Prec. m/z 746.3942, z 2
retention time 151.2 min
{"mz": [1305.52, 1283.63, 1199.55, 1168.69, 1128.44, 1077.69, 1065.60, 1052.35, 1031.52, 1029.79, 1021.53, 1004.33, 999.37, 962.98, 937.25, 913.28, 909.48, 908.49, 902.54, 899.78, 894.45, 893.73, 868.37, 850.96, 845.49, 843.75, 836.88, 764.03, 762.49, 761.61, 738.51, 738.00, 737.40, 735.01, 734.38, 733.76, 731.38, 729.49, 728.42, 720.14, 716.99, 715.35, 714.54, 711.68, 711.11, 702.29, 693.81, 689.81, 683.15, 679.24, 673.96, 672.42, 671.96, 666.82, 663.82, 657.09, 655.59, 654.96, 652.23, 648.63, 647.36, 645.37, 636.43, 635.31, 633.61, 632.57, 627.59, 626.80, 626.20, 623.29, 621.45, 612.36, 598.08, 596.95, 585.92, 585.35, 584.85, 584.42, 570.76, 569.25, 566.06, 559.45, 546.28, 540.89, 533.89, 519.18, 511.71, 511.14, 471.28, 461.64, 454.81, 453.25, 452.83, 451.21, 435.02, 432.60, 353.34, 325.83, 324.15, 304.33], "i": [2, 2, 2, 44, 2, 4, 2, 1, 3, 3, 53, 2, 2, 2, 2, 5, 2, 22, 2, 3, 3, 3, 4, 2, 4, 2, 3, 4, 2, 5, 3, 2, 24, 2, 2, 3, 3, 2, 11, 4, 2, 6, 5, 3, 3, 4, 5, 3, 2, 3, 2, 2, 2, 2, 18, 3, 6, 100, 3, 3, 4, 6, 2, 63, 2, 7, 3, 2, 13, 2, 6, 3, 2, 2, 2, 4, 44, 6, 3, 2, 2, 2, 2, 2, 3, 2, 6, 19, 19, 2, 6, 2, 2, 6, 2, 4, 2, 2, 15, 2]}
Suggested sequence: [+304.2071]-GGDINFLFTGF - confident, 99%
Modified residues: a TMTpro tag on the N-terminus; Molecular formula: C65[13C]7H103N13[15N]2O19; Calculated mass: 1490.7730 Da; Mass error: +0.6 ppm; Explained intensity: 29%; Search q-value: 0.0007; Measured neutral mass: 1490.774 Da; Peptide ends: one end was not made by the enzyme
Identified fragments:
- y3, 324.15
- y4, 471.28
- y5, 584.42
- b4, 647.36
- y6, 731.38
- precursor-H2O++, 737.40
- b5, 761.61
- b5 iso1, 762.49
- y7, 845.49
- b6, 908.49
- b6 iso1, 909.48
- b7, 1021.53
- b8, 1168.69

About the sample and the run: Biological source: Mus musculus. Experimental condition: material: retina; mixed conditions: nine mouse strains at 4, 12 and 18 months, both sexes, plus pooled carrier channel. The protease used was trypsin. The instrument in this experiment was Orbitrap Eclipse; ions were fragmented by CID. Expect fragment mass errors of up to 0.5 m/z.